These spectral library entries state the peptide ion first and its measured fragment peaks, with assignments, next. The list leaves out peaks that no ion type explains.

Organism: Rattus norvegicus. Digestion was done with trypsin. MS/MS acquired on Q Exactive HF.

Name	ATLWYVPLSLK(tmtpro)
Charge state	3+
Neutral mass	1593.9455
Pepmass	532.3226
ProductMz	I [%]	Ion
451.320	100	y1
651.436	59	y3
564.404	31	y2
861.573	25	y5
183.149	19	int PL-28
159.092	19	imm(W)
173.128	18	int LS-28
300.171	17	int LW
268.166	14	b3-18
322.155	13	int WY-28
350.150	12	int WY
635.319	12	b5
764.520	12	y4
716.377	11	b6-18
843.563	11	y5-18
280.166	11	int PLS-18
734.387	11	b6
463.234	10	int LWY
211.144	10	int PL
145.097	9	a2
617.308	8	b5-18
298.176	8	int PLS
472.255	8	b4
136.076	7	imm(Y)
173.092	7	b2
607.324	7	a5
305.214	7	intact tag
633.427	5	y3-18
272.176	5	int LW-28
562.302	4	int LWYV
155.081	4	b2-18
401.219	4	int TLW
201.123	4	int LS
444.260	4	a4
Conf.: confident, 99%

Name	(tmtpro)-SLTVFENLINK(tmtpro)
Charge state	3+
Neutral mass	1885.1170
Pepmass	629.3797
ProductMz	I [%]	Ion
705.447	100	b4
565.363	75	y2
120.081	73	imm(F)
852.515	41	b5
678.447	37	y3
606.378	37	b3
451.320	36	y1
687.436	28	b4-18
1095.600	27	b7
981.558	26	b6
277.118	19	int FE
588.367	18	b3-18
216.098	15	int EN-28
305.214	13	intact tag
1208.684	12	b8
391.161	10	int FEN
505.330	9	b2
548.336	7	y2-17
677.450	7	a4
244.093	6	int EN
226.082	6	int EN-18
661.421	5	y3-17
249.123	5	int FE-28
392.246	4	b1
Conf.: confident, 99%

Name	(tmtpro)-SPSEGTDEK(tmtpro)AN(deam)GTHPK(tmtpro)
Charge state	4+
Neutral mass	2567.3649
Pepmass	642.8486
ProductMz	I [%]	Ion
548.373	100	y2
110.071	50	imm(H)
1725.878	31	b11
1883.947	25	b13
392.248	23	b1
451.320	22	y1
1865.932	19	b13-18
2021.006	18	b14
843.501	14	y5
1993.013	13	a14
1782.899	13	b12
2177.135	13	y15
685.431	11	y3
305.214	10	intact tag
978.469	9	b7
705.374	8	b4
1855.950	8	a13
1539.816	7	b9
Conf.: probable, 95%

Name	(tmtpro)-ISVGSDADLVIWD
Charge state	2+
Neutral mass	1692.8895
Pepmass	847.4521
ProductMz	I [%]	Ion
1049.544	100	b8
1162.628	36	b9
418.299	33	b1
604.399	26	b3
159.092	25	imm(W)
1261.698	20	b10
934.517	17	b7
863.480	16	b6
305.215	14	intact tag
505.331	13	b2
320.124	11	y2
661.421	10	b4
748.453	9	b5
300.171	9	int IW
Conf.: confident, 99%